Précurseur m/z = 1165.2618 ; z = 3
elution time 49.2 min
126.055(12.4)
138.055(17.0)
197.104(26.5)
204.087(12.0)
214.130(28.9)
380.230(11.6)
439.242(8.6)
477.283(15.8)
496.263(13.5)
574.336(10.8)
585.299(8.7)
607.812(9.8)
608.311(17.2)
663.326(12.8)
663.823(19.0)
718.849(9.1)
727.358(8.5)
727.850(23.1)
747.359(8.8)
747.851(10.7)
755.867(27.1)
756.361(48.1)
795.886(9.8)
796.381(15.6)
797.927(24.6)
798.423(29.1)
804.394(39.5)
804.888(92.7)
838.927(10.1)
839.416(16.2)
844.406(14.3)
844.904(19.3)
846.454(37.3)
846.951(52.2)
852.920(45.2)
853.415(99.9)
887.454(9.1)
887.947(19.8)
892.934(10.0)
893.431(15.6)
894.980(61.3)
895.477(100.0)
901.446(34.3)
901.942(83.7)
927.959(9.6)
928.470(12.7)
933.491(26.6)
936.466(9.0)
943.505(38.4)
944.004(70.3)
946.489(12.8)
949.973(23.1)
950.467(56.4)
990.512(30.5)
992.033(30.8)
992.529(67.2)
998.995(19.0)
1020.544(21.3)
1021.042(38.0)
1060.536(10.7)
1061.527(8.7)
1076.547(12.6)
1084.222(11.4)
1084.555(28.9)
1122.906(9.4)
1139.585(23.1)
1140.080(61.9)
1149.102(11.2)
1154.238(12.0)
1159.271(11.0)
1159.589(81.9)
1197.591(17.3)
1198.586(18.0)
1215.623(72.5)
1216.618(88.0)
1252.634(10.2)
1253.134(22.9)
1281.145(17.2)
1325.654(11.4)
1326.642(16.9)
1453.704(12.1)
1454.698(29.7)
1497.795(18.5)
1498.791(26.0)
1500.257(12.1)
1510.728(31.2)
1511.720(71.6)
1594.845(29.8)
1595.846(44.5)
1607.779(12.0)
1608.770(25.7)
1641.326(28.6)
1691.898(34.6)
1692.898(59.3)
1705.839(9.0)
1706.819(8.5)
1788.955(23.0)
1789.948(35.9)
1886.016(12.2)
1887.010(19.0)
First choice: GRPQGPPQQGGHQQ[+0.9840]GPPPPPPGKPQGPPPQGGRPQ (low); or GRPQGPPQQGGHQ[+0.9840]QGPPPPPPGKPQGPPPQGGRPQ (low)
Positional isomers that this scan does not fully resolve.
Measured neutral mass: 3492.764 Da
Fragment annotation for the first candidate: 197.104 (b2-NH3), 214.130 (b2), 380.230 (internal PPGK), 439.242 (b4), 477.283 (internal PPPGK), 496.263 (b5), 574.336 (internal PPPPGK), 608.311 (y12^2), 663.326 (b13^2), 663.823 (b13^2 iso1), 718.849 (b14-H2O^2), 727.850 (b14^2), 747.359 (b15-H2O^2), 747.851 (b15-NH3^2), 756.361 (b15^2), 795.886 (b16-H2O^2), 796.381 (b16-NH3^2), 797.927 (y16^2), 798.423 (y16^2 iso1), 804.888 (b16^2), 844.406 (b17-H2O^2), 844.904 (b17-NH3^2), 846.454 (y17^2), 846.951 (y17^2 iso1), 853.415 (b17^2), 892.934 (b18-H2O^2), 893.431 (b18-NH3^2), 894.980 (y18^2), 895.477 (y18^2 iso1), 901.942 (b18^2), 928.470 (b9-H2O), 933.491 (y9), 943.505 (y19^2), 944.004 (y19^2 iso1), 946.489 (b9), 950.467 (b19^2), 990.512 (y10), 992.033 (y20^2), 992.529 (y20^2 iso1), 998.995 (b20^2), 1020.544 (y21^2), 1021.042 (y21^2 iso1), 1060.536 (b11), 1076.547 (y22-NH3^2), 1140.080 (b23^2), 1149.102 (y23^2), 1159.271 (precursor-H2O^3), 1159.589 (precursor-NH3^3), 1197.591 (b12), 1198.586 (y12-NH3), 1215.623 (y12), 1216.618 (y12 iso1), 1252.634 (b25^2), 1253.134 (b25^2 iso1), 1281.145 (b26^2), 1325.654 (b13), 1454.698 (b14), 1497.795 (y15), 1498.791 (y15 iso1), 1511.720 (b15), 1594.845 (y16), 1595.846 (y16 iso1), 1608.770 (b16), 1691.898 (y17), 1692.898 (y17 iso1), 1705.839 (b17), 1788.955 (y18), 1789.948 (y18 iso1), 1886.016 (y19), 1887.010 (y19 iso1)

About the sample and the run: Sample: Homo sapiens. Sample details: material: stimulated saliva; extract: LysC and trypsin digest; method: nano-LC C18 reversed phase, Q Exactive HF, top12 DDA HCD. Which fragmentation method? HCD.